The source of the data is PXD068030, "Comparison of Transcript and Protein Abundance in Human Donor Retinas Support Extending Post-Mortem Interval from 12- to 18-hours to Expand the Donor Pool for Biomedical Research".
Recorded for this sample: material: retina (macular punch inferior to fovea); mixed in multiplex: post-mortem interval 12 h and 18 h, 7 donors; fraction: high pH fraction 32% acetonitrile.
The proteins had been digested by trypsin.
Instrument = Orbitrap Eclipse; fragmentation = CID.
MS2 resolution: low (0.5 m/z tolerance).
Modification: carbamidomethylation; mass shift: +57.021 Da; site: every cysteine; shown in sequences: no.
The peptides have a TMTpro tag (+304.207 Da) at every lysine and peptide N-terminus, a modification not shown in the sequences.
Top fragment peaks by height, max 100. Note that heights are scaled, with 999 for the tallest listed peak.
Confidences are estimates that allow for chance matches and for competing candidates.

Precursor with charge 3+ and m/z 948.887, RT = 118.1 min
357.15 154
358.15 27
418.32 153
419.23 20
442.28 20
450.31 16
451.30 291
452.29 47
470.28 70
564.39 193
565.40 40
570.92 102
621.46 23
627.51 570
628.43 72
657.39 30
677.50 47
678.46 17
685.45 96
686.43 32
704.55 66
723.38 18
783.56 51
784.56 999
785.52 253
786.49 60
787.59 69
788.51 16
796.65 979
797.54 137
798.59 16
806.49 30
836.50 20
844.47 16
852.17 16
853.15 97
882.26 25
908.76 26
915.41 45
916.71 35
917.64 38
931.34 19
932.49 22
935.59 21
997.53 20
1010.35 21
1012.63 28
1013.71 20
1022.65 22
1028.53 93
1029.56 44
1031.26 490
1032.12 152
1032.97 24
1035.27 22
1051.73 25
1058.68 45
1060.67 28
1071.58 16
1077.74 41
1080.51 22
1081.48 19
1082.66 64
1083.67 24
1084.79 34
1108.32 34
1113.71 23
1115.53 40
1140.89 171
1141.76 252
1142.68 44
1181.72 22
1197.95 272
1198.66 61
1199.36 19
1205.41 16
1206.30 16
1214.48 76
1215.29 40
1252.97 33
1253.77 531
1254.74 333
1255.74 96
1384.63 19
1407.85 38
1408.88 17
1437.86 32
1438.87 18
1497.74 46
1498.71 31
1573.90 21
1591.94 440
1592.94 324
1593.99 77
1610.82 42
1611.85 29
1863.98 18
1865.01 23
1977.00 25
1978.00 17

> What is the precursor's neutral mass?
2843.639 Da = 3 × (m/z − 1.00728).

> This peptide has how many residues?
It contains 20 residues.

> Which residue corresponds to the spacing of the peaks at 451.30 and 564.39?
That is a gap of 113.09, so it matches leucine or isoleucine (L/I) (residue mass 113.08).

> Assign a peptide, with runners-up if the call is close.
  IPGIVPMQIPSPEVFEELIK, probability 99%

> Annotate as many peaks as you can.
b1 = 418.32, b1 isotope = 419.23, y1 = 451.30, y1 isotope = 452.29, y2 = 564.39, y2 isotope = 565.40, b8^2 = 570.92, b9^2 = 627.51, y3 = 677.50, y3 isotope = 678.46, b4 = 685.45, b4 isotope = 686.43, y9^2 = 704.55, b5 = 784.56, b5 isotope = 785.52, y11-H2O^2 = 787.59, y11^2 = 796.65, y4 = 806.49, y12^2 = 853.15, b14^2 = 882.26, y5 = 935.59, b7 = 1012.63, b7 isotope = 1013.71, y15^2 = 1031.26, y6 = 1082.66, y6 isotope = 1083.67, b17^2 = 1084.79, y7 = 1181.72, b19^2 = 1197.95, b9 = 1253.77, b9 isotope = 1254.74, y9 = 1407.85, y9 isotope = 1408.88, b11 = 1437.86, b11 isotope = 1438.87, y11-H2O = 1573.90, y11 = 1591.94, y11 isotope = 1592.94